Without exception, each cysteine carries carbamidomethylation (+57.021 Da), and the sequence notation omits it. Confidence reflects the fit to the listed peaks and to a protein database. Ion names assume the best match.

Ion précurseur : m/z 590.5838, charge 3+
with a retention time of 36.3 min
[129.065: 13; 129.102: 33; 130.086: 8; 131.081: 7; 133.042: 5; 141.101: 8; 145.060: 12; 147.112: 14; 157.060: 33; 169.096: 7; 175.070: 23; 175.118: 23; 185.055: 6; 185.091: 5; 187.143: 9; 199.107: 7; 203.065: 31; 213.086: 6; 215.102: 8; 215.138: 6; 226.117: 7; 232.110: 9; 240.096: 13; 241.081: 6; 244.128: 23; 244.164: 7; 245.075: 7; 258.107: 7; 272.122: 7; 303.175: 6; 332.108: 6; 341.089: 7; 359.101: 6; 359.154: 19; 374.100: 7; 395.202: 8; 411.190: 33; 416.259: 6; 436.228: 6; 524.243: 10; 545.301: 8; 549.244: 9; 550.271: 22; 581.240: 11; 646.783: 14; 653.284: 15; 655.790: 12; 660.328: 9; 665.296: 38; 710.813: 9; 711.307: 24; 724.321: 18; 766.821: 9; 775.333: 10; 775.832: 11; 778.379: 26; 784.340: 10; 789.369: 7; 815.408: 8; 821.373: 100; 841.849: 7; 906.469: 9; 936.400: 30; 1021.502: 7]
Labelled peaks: y(1) (175.118), y(3) (436.228), y(4) (550.271), y(5) (665.296), y(6) (778.379), y(7) (906.469), y(8) (1021.502), y(10)(2+) (655.790), y(12)(2+) (784.340), y(13)(2+) (841.849), b(2) (203.065), b(3) (332.108), y(10)-H2O(2+) (646.783), y(11)-H2O(2+) (710.813), y(11)-NH3(2+) (711.307), y(12)-H2O(2+) (775.333), y(12)-NH3(2+) (775.832), b(2)-H2O (185.055), a(2) (175.070), imm. C(cam) (133.042)
Sequence: SDEQECDKLDNNFR, probability 99%
Mods: only the fixed ones
Formula: C70H108N22O30S
Precursor mass error: -1.5 ppm
Intensity explained: 34%
Protein match: Serine peptidase inhibitor, Kunitz type 1 a (spint1a, A0A671XD07)
Species: Sparus aurata
Observed mass: 1768.730 Da
Order not fixed by the main ion series: E5-C6, N12-F13
Likely also present: SGVDPAEEYGR/2 at m/z 590.27, with b(2) (145.060), b(3) (244.128), b(4) (359.154), y(3) (395.202), y(4) (524.243), y(5) (653.284), y(6) (724.321), y(7) (821.373), y(8) (936.400)

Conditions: Organism of origin: Sparus aurata. The sample: material: skin mucus; treatment: hypoxia. The protein sample was treated with trypsin for digestion. MS used: Q Exactive.